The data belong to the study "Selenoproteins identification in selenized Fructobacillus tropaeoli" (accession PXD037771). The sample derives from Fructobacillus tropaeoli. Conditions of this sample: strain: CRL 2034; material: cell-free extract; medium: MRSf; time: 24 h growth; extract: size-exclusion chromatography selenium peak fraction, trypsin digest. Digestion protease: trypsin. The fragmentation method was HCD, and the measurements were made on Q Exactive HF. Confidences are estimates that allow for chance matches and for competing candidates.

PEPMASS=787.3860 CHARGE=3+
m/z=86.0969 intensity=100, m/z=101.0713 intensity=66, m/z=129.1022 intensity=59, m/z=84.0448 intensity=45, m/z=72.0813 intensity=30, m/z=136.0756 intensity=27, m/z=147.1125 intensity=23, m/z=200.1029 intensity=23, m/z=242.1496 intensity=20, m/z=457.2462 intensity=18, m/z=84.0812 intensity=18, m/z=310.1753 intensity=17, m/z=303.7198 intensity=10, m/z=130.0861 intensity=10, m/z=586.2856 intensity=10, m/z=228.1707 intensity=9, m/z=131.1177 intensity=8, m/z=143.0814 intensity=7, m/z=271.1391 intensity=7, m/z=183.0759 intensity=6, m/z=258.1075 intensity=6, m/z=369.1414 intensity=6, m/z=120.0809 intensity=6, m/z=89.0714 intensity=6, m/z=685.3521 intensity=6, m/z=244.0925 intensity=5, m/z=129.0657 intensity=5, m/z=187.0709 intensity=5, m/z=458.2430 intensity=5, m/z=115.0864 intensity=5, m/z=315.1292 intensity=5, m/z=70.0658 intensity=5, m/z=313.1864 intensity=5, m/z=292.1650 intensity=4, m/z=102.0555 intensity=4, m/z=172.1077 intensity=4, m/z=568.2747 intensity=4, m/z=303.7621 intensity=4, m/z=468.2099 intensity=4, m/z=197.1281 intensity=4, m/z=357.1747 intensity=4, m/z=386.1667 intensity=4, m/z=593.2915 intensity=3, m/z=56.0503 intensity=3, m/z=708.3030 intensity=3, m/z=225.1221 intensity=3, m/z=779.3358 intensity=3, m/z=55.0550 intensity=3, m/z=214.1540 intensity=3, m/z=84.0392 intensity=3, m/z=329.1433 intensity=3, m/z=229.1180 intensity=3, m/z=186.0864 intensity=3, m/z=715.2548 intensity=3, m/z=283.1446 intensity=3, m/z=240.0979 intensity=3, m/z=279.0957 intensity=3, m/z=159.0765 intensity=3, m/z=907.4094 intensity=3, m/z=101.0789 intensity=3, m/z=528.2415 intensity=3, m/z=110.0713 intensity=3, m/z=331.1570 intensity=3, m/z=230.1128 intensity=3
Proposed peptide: VKSDYDAQLQAAQEQVEFYK
Match confidence: 90%
Chemical formula: C105H158N26O36
Calculated mass: 2359.1332 Da
Error: +1.3 ppm
Intensity explained: 72%
Residues the ladder does not order: V1-K2, S3-Y5, D6-Q8, L9-Q15
Interpreted peaks: imm V at 72.0813; imm E-H2O at 84.0448; imm K-NH3 at 84.0812; imm L/I at 86.0969; imm Q at 101.0713; imm E at 102.0555; imm F at 120.0809; y_1-H2O at 129.1022; y_1-NH3 at 130.0861; imm Y at 136.0756; y_1 at 147.1125; b_2 at 228.1707; QAA internal at 271.1391; y_2-H2O at 292.1650; y_2 at 310.1753; AQL internal at 313.1864; DAQ internal at 315.1292; AQE internal at 329.1433; EQV internal at 357.1747; QEQ internal at 386.1667; y_3 at 457.2462; y_4-H2O at 568.2747; y_4 at 586.2856; b_5 at 593.2915; y_5 at 685.3521; b_8 at 907.4094